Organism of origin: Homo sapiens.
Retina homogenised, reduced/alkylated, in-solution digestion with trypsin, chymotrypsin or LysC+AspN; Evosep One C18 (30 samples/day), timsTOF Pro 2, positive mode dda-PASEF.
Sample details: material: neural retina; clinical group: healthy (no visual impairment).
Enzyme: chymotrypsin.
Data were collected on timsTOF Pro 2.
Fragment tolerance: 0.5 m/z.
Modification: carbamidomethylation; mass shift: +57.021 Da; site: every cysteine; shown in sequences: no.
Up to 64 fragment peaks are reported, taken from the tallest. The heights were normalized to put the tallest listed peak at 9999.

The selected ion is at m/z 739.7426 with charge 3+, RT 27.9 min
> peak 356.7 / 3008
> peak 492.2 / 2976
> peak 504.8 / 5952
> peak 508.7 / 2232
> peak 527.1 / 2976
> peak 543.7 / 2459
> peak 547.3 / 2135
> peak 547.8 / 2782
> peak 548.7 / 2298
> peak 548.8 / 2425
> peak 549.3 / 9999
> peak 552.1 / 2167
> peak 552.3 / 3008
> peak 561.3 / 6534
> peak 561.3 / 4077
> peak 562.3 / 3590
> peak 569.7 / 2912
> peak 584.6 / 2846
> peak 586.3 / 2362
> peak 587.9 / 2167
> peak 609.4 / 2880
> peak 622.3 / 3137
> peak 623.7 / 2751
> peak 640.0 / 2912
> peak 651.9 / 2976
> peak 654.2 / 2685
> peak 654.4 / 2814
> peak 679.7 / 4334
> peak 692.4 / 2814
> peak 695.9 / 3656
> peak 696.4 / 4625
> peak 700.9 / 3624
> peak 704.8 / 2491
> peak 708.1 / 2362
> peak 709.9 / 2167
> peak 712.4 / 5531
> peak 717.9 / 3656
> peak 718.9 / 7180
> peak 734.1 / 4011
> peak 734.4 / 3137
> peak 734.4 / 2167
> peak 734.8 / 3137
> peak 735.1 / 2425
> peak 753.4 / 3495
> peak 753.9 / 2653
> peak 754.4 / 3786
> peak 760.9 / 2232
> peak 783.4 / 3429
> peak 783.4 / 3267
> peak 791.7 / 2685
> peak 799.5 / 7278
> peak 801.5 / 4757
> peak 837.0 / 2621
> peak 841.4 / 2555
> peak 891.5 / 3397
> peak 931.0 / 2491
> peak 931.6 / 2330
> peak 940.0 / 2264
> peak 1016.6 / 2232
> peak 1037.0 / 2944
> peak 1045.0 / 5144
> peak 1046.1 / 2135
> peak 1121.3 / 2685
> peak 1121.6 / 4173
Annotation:
y6: 712.4
y6++: 356.7
y7: 799.5
y13++: 717.9
y17++: 931.0
y19++: 1045.0
b7: 783.4
b9++: 504.8
b10: 1121.6
b10++: 561.3
b13++: 709.9
b14++: 753.4
p-H2O+++: 734.1
Candidate: KTQGPRDPQLPTVSPLPRVM [probable]
Chemical formula: C97H165N29O28S; Calculated monoisotopic mass: 2216.2100 Da; Share of listed intensity explained: 26%; Bond coverage: 7 of 19; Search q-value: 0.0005; From protein: Microtubule-associated protein 6 (MAP6, Q96JE9); Neutral mass: 2216.206 Da; Stretches of unproven order: T2-Q3, G4-D7, P8-Q9, P11-V13, P15-M20